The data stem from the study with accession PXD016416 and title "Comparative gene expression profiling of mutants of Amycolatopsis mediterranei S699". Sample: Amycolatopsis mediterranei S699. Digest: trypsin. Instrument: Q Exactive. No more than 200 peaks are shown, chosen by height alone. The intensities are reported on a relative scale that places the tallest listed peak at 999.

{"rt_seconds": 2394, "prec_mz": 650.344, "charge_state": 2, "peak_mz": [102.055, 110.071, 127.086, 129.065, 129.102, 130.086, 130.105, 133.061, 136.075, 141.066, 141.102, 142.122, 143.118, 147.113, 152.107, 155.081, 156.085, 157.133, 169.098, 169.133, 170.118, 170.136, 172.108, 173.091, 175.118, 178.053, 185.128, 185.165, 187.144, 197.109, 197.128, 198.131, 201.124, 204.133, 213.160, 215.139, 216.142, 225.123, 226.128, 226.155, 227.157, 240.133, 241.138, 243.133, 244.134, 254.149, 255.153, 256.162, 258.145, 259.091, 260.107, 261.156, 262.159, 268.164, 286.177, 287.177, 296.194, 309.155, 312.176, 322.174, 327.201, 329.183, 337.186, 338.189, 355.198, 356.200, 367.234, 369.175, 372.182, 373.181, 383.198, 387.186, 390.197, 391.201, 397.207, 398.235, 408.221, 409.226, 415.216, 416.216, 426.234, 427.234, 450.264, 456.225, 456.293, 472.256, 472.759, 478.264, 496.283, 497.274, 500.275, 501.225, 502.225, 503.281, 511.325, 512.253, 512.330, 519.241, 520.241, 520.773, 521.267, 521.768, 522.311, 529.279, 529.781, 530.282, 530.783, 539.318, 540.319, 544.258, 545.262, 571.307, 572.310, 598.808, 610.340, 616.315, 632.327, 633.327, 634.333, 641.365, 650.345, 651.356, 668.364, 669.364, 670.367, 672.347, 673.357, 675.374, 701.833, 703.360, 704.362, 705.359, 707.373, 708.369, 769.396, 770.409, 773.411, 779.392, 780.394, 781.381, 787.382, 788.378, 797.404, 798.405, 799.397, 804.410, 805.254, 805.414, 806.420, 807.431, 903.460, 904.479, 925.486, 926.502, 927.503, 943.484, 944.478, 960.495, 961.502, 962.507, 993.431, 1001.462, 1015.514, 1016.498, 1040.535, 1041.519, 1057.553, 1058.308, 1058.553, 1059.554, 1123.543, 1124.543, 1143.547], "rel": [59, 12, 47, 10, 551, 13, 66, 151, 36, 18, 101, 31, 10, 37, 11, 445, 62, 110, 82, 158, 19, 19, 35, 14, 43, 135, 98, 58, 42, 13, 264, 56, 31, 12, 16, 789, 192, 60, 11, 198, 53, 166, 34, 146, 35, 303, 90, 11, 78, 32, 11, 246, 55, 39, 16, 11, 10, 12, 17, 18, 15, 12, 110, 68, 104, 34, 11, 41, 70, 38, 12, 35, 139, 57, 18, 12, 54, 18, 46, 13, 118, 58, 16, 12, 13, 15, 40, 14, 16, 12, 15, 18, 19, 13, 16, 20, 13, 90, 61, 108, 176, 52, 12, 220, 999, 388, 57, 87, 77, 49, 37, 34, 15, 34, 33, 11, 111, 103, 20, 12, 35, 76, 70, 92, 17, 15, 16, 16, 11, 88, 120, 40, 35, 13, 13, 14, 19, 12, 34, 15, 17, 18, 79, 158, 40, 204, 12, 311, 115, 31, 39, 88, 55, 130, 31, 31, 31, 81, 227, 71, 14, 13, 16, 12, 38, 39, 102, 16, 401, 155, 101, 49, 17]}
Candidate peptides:
1. ELPGVTALEEKN (high, 99%)
Modified residues: none
Formula: C56H94N14O21
Protein match: Phosphoglycerate kinase (pgk, A0A9R0NVD3)
Position in protein: 393-404
Taxon: Amycolatopsis mediterranei
Measured neutral mass: 1298.673 Da
Residues the ladder does not order: E1-L2
Ion assignments: 102.06 a1, 133.06 y1, 215.14 a2, 216.14 a2 13C, 225.12 b2-H2O, 226.13 b2-H2O 13C, 240.13 internal GVT-H2O, 241.14 internal GVT-H2O 13C, 243.13 b2, 244.13 b2 13C, 254.15 internal PGV, 255.15 internal PGV 13C, 258.15 internal GVT, 261.16 y2, 262.16 y2 13C, 268.16 internal LPG, 286.18 internal TAL, 322.17 b3-H2O, 329.18 internal GVTA, 355.20 internal PGVT, 356.20 internal PGVT 13C, 367.23 internal LPGV, 369.18 internal EEK-H2O, 387.19 internal EEK, 390.20 y3, 391.20 y3 13C, 397.21 b4, 415.22 internal TALE, 416.22 internal TALE 13C, 426.23 internal PGVTA, 427.23 internal PGVTA 13C, 478.26 b5-H2O, 501.23 y4-H2O, 519.24 y4, 520.24 y4 13C, 529.28 y10 2+, 539.32 internal PGVTAL, 632.33 y5, 650.35 p 2+, 668.36 b7, 703.36 y6, 787.38 y7-NH3, 804.41 y7, 960.50 y9, 1040.54 y10-NH3, 1057.55 y10